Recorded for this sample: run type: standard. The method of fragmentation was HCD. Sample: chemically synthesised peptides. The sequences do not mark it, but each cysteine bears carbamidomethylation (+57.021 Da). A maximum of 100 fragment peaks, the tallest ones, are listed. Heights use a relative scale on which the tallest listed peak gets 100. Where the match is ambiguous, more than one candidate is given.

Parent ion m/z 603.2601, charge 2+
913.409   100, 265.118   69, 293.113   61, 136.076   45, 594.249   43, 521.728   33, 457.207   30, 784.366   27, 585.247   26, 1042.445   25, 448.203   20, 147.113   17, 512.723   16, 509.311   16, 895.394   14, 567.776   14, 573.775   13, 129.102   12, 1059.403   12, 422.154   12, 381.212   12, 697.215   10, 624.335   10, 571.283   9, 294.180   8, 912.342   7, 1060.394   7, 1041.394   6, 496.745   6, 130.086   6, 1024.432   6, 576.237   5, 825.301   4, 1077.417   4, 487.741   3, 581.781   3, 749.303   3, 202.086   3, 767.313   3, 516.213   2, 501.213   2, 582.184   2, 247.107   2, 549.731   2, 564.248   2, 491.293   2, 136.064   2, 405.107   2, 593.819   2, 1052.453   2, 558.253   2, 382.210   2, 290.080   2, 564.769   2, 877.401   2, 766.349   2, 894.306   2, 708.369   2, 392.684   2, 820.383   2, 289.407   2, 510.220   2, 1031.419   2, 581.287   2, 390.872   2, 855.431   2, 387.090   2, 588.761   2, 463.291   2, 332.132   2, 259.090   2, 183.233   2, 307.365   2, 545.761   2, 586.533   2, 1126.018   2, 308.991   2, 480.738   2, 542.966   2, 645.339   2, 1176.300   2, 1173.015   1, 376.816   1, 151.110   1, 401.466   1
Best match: YEECDKSFK (prob. 0.99)
PTMs: only the fixed ones
Molecular formula: C52H76N12O19S
Monoisotopic mass: 1204.5070 Da
Precursor error: -1.2 ppm
Matched intensity: 79%
Bonds covered: 8 of 8
Stretches of unproven order: none
Assigned peaks:
- 913.409: y7
- 265.118: a2
- 293.113: b2
- 136.076: imm(Y)
- 594.249: p-H2O^2
- 521.728: y8^2
- 457.207: y7^2
- 784.366: y6
- 1042.445: y8
- 448.203: y7-H2O^2
- 147.113: y1
- 512.723: y8-H2O^2
- 509.311: y4
- 895.394: y7-H2O
- 129.102: y1-H2O
- 1059.403: b8
- 422.154: b3
- 381.212: y3
- 697.215: b5
- 624.335: y5
- 294.180: y2
- 912.342: b7
- 1041.394: b8-H2O
- 130.086: y1-NH3
- 1024.432: y8-H2O
- 825.301: b6
- 582.184: b4
- 491.293: y4-H2O
- 405.107: int. ECD
- 290.080: int. EC
- 766.349: y6-H2O
- 392.684: y6^2
- 259.090: int. EE